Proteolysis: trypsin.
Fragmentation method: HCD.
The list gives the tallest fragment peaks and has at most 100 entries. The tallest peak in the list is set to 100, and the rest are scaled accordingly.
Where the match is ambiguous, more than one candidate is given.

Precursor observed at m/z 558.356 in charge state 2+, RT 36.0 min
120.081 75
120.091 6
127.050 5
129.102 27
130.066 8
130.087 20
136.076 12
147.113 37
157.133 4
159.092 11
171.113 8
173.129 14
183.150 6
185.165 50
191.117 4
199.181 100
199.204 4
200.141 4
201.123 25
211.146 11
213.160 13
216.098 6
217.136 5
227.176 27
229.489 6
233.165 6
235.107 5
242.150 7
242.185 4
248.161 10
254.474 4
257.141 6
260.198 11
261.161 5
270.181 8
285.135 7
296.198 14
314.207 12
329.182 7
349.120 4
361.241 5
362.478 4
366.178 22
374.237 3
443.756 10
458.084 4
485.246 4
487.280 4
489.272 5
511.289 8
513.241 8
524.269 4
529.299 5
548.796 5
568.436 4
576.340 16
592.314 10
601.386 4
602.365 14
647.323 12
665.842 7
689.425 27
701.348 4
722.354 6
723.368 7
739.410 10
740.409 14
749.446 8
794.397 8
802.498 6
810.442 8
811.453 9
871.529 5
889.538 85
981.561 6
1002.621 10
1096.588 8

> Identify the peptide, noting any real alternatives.
IISIISQLTK 0.99

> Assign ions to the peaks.
a2 199.181; y8 889.538; y1 147.113; y6 689.425; y1-H2O 129.102; b2 227.176; y1-NH3 130.087; y5 576.340; b3-H2O 296.198; b3 314.207; y9 1002.621; y2 248.161; int. ISQ 329.182; y7 802.498; y8-H2O 871.529; y3 361.241

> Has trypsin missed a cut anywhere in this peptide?
No, none.

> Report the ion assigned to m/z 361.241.
The peak at m/z 361.241 comes from y3, that is, the last 3 residues (LTK), charge 1+.

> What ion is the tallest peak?
That's a2 at m/z 199.181, in other words the first 2 residues (II), charge 1+, minus CO.